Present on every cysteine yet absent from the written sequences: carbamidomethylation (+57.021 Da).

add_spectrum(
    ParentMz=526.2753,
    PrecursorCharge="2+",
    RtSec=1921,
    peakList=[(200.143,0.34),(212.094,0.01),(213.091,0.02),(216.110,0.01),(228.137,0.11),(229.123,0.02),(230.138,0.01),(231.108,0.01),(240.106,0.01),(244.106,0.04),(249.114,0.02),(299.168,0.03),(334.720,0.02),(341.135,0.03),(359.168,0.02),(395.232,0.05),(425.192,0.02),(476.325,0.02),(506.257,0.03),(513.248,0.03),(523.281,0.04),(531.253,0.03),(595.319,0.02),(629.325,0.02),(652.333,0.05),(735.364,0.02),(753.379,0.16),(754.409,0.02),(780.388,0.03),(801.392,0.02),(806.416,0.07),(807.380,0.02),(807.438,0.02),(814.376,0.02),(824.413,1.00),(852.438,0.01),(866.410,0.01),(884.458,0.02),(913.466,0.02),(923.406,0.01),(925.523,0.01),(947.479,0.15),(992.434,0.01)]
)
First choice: NIATEQTFK (99%)
Modified residues: none
Formula: C46H74N12O16
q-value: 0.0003
Protein: MHC class I antigen (Onmy-UBA, Q7YP09)
Protein positions: 84-92
Organism: Oncorhynchus mykiss
Observed mass: 1050.536 Da
Peak identities:
| m/z | ion |
|---|---|
| 228.137 | b2 |
| 299.168 | b3 |
| 395.232 | y3 |
| 506.257 | y4-NH3 |
| 523.281 | y4 |
| 652.333 | y5 |
| 735.364 | y6-H2O |
| 753.379 | y6 |
| 806.416 | y7-H2O |
| 807.380 | y7-NH3 |
| 824.413 | y7 |

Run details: This one is from Oncorhynchus mykiss. Protease: trypsin. What were the spectra measured on? TripleTOF 5600.